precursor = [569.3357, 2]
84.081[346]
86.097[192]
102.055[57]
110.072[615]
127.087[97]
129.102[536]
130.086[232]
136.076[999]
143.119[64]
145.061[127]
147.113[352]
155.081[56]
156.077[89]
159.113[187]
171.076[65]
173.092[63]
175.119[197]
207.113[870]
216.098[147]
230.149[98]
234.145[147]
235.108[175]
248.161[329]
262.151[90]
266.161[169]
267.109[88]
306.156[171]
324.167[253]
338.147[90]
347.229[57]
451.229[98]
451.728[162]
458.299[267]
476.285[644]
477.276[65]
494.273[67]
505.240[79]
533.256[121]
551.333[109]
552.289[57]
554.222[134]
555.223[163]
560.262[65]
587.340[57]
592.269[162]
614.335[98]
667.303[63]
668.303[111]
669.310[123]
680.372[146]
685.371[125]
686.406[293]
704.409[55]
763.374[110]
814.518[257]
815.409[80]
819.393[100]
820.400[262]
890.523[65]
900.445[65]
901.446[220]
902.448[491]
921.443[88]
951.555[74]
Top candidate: SVHKVEPITK (firm, 99%)
Mods: none; Elemental formula: C51H88N14O15; Calculated monoisotopic mass: 1136.6554 Da; Mass error: +1.3 ppm; Explained intensity: 42%; Bonds covered: 7 of 9; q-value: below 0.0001; Source protein: Proteasome subunit alpha type-2 (Psma2, P49722); Organism: Mus musculus; Order not shown by the fragments: S1-V2, P7-I8
Fragment annotation: 84.08: immonium K-NH3 | 86.10: immonium L/I | 102.06: immonium E | 110.07: immonium H | 129.10: y_1-H2O | 130.09: y_1-NH3 | 147.11: y_1 | 159.11: a_2 | 230.15: y_2-H2O | 248.16: y_2 | 306.16: b_3-H2O | 324.17: b_3 | 458.30: y_4 | 476.29: y_8^2 | 494.27: int. HKVE | 551.33: b_5 | 587.34: y_5 | 680.37: b_6 | 686.41: y_6 | 951.56: y_8

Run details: The sample was obtained from Mus musculus. Conditions of this sample: material: whole brain; genotype: microglia-specific Grb2 knockout (Cx3cr1-Cre Grb2 fl/fl); health: hydrocephalus. The enzyme used for digestion was trypsin. Measured on Q Exactive Plus (HCD).